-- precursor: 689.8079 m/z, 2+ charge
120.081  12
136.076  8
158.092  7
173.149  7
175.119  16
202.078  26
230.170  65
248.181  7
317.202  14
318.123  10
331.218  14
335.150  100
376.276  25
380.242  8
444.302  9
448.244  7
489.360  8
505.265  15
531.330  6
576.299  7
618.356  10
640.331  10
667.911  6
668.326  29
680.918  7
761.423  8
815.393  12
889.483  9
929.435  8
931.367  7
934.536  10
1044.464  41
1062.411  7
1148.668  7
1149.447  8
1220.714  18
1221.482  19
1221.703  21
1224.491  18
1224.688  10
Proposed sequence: (tmt)-SMGYFNDC(cam)R, near certain, 99%
Elemental formula: C55[13C]4H88N15[15N]O18S2; Matched intensity: 58%; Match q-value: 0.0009; Neutral mass: 1377.601 Da
Identified fragments: 175.119 y(1)+ +R, 335.150 y(2)+ +C(cam), 931.367 y(7)+, 1062.411 y(8)+ +M, 317.202 b(1)+ +(tmt)-S, 448.244 b(2)+ +M, 505.265 b(3)+ +G, 668.326 b(4)+ +Y, 815.393 b(5)+ +F, 929.435 b(6)+ +N, 1044.464 b(7)+ +D, 158.092 y(1)-NH3+, 318.123 y(2)-NH3+, 640.331 a(4)+, 120.081 Imm-F, 136.076 Imm-Y, 230.170 intact tag

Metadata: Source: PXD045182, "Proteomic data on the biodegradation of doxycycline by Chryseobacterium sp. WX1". Source species: Chryseobacterium sp. P567. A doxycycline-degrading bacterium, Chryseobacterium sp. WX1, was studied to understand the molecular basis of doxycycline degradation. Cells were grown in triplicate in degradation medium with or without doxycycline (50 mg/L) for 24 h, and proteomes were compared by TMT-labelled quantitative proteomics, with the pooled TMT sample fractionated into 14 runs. Sample conditions: strain: WX1; material: cells; time: 24 h; medium: doxycycline degradation medium. Digestion of the proteins employed trypsin. Peptides were fragmented with HCD and the spectra were recorded on Orbitrap Exploris 480.